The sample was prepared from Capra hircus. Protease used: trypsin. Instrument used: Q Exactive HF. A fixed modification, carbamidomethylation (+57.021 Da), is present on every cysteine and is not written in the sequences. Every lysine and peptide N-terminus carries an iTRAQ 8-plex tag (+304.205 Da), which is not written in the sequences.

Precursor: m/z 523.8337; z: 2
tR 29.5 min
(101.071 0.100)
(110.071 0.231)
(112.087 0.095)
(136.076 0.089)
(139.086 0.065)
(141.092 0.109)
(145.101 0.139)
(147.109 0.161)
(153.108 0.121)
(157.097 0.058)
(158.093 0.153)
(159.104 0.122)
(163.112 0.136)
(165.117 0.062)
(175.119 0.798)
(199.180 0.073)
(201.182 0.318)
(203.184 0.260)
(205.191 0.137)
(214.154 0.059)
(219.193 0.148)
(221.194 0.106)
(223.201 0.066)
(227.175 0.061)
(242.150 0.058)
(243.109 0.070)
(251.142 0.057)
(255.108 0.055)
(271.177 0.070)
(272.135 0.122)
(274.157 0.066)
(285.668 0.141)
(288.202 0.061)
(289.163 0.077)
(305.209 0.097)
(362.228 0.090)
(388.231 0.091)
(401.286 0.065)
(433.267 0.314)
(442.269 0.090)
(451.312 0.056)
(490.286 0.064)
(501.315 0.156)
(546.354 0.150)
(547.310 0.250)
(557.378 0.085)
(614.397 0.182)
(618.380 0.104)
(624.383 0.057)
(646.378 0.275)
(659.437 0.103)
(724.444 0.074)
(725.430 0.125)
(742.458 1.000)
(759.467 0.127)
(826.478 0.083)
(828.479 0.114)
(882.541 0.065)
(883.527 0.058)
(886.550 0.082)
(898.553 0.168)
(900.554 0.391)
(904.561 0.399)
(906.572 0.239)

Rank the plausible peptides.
{"GQGVLIR": "very likely"}

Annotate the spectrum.
175.119 is y1, 288.202 is y2, 401.286 is y3, 557.378 is y5, 362.228 is b1, 490.286 is b2, 547.310 is b3, 646.378 is b4, 759.467 is b5, 158.093 is y1-17, 271.177 is y2-17, 101.071 is Q immonium, 112.087 is R-17 immonium

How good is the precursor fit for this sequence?
The expected m/z is 523.8348, making the error -2.1 ppm.